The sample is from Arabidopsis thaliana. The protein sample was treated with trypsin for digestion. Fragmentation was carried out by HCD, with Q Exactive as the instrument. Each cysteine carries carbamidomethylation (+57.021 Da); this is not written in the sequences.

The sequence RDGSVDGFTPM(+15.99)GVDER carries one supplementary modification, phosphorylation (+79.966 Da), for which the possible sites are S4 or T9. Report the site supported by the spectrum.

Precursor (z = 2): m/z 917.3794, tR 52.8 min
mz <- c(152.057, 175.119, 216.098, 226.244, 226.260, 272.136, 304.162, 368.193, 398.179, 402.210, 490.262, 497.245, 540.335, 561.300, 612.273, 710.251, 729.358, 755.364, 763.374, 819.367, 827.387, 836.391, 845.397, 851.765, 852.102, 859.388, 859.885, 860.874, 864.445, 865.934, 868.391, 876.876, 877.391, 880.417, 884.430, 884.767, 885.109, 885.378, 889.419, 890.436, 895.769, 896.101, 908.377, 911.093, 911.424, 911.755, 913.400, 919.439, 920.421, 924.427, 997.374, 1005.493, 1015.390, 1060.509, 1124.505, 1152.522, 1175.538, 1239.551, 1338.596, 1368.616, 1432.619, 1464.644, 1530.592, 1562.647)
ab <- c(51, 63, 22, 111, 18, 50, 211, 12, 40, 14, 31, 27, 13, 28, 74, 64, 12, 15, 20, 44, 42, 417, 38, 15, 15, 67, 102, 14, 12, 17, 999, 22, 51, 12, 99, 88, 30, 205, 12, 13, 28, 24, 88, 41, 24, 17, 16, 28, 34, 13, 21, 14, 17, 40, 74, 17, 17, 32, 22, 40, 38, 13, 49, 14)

Modified at S4: RDGS(+79.97)VDGFTPM(+15.99)GVDER. S4, not T9, is consistent with b6 at 710.251, y8 at 920.421 and y10 at 1124.505.

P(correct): 99%
Fragment annotation: {"175.119": "y1", "304.162": "y2", "819.367": "y7", "920.421": "y8", "1124.505": "y10", "1338.596": "y12", "272.136": "b2", "710.251": "b6", "1015.390": "b9", "1530.592": "b14", "755.364": "y7-64", "1060.509": "y10-64", "1175.538": "y11-64", "1464.644": "y14-98", "398.179": "b4-98", "497.245": "b5-98", "612.273": "b6-98", "997.374": "b9-18", "1432.619": "b14-98", "868.391": "precursor-98^2+", "885.378": "precursor-64^2+", "908.377": "precursor-18^2+"}